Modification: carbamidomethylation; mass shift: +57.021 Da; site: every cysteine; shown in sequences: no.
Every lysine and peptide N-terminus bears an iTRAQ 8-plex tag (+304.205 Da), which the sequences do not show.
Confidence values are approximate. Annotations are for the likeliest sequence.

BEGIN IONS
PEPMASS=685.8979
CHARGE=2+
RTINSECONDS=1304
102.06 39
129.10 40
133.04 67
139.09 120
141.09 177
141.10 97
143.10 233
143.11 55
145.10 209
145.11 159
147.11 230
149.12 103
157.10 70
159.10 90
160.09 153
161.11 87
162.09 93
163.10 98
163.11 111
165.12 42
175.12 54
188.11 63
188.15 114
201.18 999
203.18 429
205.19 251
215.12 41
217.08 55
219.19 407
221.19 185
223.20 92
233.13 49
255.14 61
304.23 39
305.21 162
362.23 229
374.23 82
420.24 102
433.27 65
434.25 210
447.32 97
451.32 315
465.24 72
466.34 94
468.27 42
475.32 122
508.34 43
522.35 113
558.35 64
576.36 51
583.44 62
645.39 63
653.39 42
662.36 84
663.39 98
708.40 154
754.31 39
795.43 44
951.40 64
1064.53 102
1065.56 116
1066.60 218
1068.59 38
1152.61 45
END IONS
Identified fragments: 133.04 C(cam) immonium; 305.21 tag ion; 362.23 b1; 447.32 a2; 451.32 y1; 475.32 b2; 558.35 b3-H2O; 576.36 b3; 645.39 b4-H2O; 663.39 b4; 708.40 y3; 795.43 y4
Sequence: GLTSPCK
How sure: 95%
Monoisotopic mass: 1369.7849 Da
Share of listed intensity explained: 18%
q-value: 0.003
Taxon: Homo sapiens
Order taken from the database: P5-C6

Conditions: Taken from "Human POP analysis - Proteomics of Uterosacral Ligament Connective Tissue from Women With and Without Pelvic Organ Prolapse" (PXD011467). Source organism: Homo sapiens. The sample: material: uterosacral ligament connective tissue. Digested with trypsin. Analysis was carried out on Q Exactive.